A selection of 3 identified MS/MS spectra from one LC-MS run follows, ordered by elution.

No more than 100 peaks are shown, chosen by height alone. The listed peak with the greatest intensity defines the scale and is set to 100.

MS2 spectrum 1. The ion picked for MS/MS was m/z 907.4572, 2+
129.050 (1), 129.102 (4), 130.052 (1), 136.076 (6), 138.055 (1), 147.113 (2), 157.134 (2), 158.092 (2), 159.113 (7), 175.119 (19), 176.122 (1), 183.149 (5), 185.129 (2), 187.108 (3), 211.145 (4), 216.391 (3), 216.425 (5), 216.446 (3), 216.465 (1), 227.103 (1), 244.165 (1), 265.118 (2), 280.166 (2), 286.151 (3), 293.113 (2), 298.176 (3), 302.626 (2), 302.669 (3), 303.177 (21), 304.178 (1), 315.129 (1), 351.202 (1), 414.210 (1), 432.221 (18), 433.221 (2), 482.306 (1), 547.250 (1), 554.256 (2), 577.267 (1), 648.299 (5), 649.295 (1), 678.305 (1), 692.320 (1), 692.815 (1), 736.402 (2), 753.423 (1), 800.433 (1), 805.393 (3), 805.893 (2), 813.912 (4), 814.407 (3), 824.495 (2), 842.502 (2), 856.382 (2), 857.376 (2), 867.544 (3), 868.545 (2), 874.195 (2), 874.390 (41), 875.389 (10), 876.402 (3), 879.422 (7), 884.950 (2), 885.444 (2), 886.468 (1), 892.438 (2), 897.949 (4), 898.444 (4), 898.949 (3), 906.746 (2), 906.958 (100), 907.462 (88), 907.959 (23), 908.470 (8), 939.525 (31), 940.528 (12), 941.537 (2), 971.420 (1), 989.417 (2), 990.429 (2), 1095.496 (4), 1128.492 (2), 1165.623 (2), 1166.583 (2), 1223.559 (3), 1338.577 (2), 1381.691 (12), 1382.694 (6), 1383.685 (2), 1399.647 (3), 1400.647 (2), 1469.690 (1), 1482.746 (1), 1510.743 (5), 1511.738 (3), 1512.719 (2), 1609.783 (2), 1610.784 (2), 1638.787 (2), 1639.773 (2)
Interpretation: SVPLSALRDPETDEQR at M+1 (99%)
Share of listed intensity explained: 82%
Explained peaks: 906.958 = precursor++ | 907.462 = precursor++ isotope | 874.390 = y7+ | 939.525 = b9+ | 907.959 = precursor++ 2nd isotope | 303.177 = y2+ | 175.119 = y1+ | 432.221 = y3+ | 1381.691 = b13+ | 940.528 = b9+ isotope | 875.389 = y7+ isotope | 159.113 = a2+ | 1382.694 = b13+ isotope | 183.149 = internal PL-CO | 648.299 = y5+ | 1510.743 = b14+ | 897.949 = precursor-H2O++ | 813.912 = y14++ | 898.444 = precursor-H2O++ isotope | 211.145 = internal PL | 298.176 = internal PLS | 805.393 = y14-NH3++ | 814.407 = y14++ isotope | 1399.647 = y12-NH3+ | 1511.738 = b14+ isotope | 286.151 = y2-NH3+ | 187.108 = b2+ | 898.949 = precursor-H2O++ 2nd isotope | 805.893 = y14-NH3++ isotope | 1610.784 = y14-NH3+ isotope | 989.417 = y8+ | 158.092 = y1-NH3+ | 1512.719 = y13-NH3+ | 941.537 = b9+ 2nd isotope | 280.166 = internal PLS-H2O | 157.134 = internal AL-CO | 433.221 = y3+ isotope | 1165.623 = b11+ | 856.382 = y7-H2O+ | 1638.787 = b15+ | 1400.647 = y12-NH3+ isotope | 1128.492 = y9-NH3+ | 824.495 = b8+ | 1609.783 = y14-NH3+ | 185.129 = internal AL | 304.178 = y2+ isotope | 414.210 = y3-H2O+ | 1482.746 = a14+ | 547.250 = y4+ | 227.103 = internal PE | 176.122 = y1+ isotope

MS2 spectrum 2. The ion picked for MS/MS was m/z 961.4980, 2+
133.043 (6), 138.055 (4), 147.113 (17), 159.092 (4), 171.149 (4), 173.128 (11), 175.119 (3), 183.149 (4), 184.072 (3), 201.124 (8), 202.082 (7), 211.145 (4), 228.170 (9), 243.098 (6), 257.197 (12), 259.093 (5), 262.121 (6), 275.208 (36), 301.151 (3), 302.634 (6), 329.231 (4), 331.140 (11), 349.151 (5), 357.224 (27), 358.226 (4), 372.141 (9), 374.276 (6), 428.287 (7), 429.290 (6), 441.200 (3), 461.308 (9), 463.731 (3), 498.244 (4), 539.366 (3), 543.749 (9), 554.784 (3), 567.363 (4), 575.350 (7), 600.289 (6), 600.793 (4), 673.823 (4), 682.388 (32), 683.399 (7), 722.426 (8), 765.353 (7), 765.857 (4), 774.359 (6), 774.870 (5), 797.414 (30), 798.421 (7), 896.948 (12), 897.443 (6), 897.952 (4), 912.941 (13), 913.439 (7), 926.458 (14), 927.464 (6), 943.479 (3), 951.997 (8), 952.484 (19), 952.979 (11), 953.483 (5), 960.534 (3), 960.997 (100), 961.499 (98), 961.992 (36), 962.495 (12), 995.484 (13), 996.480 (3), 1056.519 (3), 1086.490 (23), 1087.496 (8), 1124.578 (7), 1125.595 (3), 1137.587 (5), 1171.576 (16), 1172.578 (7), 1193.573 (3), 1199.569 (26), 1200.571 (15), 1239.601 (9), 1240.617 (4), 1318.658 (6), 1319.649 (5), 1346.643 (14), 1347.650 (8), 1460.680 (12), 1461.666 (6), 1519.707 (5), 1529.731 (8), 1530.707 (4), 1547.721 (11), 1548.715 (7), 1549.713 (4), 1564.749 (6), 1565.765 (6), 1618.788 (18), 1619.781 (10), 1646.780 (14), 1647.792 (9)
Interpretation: SLRPIDDEC(cam)IFNSVKK at M+1 (99%)
Share of listed intensity explained: 82%
Explained peaks: 960.997 = precursor++ | 961.499 = precursor++ isotope | 275.208 = y2+ | 961.992 = precursor++ 2nd isotope | 682.388 = b6+ | 797.414 = b7+ | 357.224 = b3+ | 1199.569 = b10+ | 1086.490 = b9+ | 952.484 = precursor-NH3++ | 1618.788 = a14+ | 147.113 = y1+ | 1171.576 = a10+ | 1200.571 = b10+ isotope | 926.458 = b8+ | 1646.780 = b14+ | 1346.643 = b11+ | 1460.680 = b12+ | 962.495 = precursor++ 3rd isotope | 257.197 = y2-H2O+ | 173.128 = a2+ | 331.140 = internal FNS-H2O | 1547.721 = b13+ | 952.979 = precursor-NH3++ isotope | 1619.781 = a14+ isotope | 461.308 = y4+ | 1647.792 = b14+ isotope | 543.749 = b9++ | 1239.601 = y10+ | 228.170 = internal VK | 951.997 = precursor-H2O++ | 1347.650 = b11+ isotope | 722.426 = y6+ | 1087.496 = b9+ isotope | 201.124 = b2+ | 1124.578 = y9+ | 1548.715 = b13+ isotope | 765.353 = b13-H2O++ | 1172.578 = a10+ isotope | 575.350 = y5+ | 202.082 = internal NS | 798.421 = b7+ isotope | 927.464 = b8+ isotope | 1564.749 = y13+ | 600.289 = b10++ | 262.121 = internal FN | 133.043 = immonium C(cam) | 374.276 = y3+ | 1565.765 = y13+ isotope | 774.359 = b13++ | 349.151 = internal FNS | 953.483 = precursor-NH3++ 2nd isotope | 211.145 = internal PI | 673.823 = b11++ | 567.363 = b5+ | 765.857 = b13-H2O++ isotope | 183.149 = internal PI-CO | 329.231 = a3+ | 358.226 = b3+ isotope | 600.793 = b10++ isotope | 1549.713 = b13+ 2nd isotope | 301.151 = internal NSV | 463.731 = b8++ | 539.366 = a5+ | 441.200 = internal PIDD | 184.072 = internal NS-H2O

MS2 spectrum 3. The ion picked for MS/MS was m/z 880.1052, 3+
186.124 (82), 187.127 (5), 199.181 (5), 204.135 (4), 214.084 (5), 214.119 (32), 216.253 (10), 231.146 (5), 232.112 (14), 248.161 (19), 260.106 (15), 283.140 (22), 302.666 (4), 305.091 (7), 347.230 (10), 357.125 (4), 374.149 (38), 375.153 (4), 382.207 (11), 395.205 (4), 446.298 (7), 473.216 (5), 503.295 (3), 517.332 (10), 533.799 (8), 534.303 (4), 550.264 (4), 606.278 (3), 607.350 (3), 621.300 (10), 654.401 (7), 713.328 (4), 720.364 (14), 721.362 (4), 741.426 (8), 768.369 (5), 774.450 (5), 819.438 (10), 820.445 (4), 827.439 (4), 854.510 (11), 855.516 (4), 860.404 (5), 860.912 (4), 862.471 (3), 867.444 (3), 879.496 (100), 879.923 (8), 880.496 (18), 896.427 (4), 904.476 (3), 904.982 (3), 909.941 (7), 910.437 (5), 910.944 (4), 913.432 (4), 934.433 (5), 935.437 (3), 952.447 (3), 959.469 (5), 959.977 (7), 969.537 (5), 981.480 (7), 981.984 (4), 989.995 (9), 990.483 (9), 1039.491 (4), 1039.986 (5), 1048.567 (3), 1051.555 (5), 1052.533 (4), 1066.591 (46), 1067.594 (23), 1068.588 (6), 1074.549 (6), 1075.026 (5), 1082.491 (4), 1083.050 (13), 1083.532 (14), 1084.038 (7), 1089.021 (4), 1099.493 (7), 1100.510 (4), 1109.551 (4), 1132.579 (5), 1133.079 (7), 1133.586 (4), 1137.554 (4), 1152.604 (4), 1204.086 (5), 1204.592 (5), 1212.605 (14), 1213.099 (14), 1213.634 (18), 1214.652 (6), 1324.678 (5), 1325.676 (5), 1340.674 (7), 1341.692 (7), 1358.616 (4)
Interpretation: NVC(cam)VWGNHSNKQFPDLSHAVVTK at M+1 (99%)
Share of listed intensity explained: 50%
Explained peaks: 186.124 = a2+ | 1066.591 = y10+ | 374.149 = b3+ | 214.119 = b2+ | 1067.594 = y10+ isotope | 248.161 = y2+ | 260.106 = internal VC(cam) | 232.112 = internal VC(cam)-CO | 1213.099 = y21++ isotope | 1212.605 = y21++ | 1083.050 = y19++ | 854.510 = y8+ | 621.300 = internal PDLSHA | 517.332 = y5+ | 347.230 = y3+ | 533.799 = y10++ | 741.426 = y7+ | 446.298 = y4+ | 654.401 = y6+ | 1133.079 = y20++ isotope | 1068.588 = y10+ 2nd isotope | 1132.579 = y20++ | 473.216 = b4+ | 1204.086 = y21-NH3++ | 1204.592 = y21-NH3++ isotope | 1324.678 = y12-NH3+ | 187.127 = a2+ isotope | 969.537 = y9+ | 1325.676 = y12-NH3+ isotope | 550.264 = internal PDLSH | 534.303 = y10++ isotope | 375.153 = b3+ isotope | 1133.586 = y20++ 2nd isotope | 827.439 = y15-NH3++ | 855.516 = y8+ isotope | 357.125 = b3-NH3+ | 395.205 = internal SHAV | 904.476 = y16++ | 904.982 = y16++ isotope

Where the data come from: Sample source (organism): Echinococcus multilocularis. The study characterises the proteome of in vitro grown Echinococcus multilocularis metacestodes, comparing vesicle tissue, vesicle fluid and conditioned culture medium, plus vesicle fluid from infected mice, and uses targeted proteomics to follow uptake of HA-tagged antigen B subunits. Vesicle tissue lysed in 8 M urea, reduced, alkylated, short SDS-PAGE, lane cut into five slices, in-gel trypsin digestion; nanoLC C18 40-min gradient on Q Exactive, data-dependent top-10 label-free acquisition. Experimental condition: material: metacestode vesicle tissue; method: nanoLC C18, Q Exactive, data-dependent label-free. Digestion was done with trypsin. Fragmentation was carried out by HCD.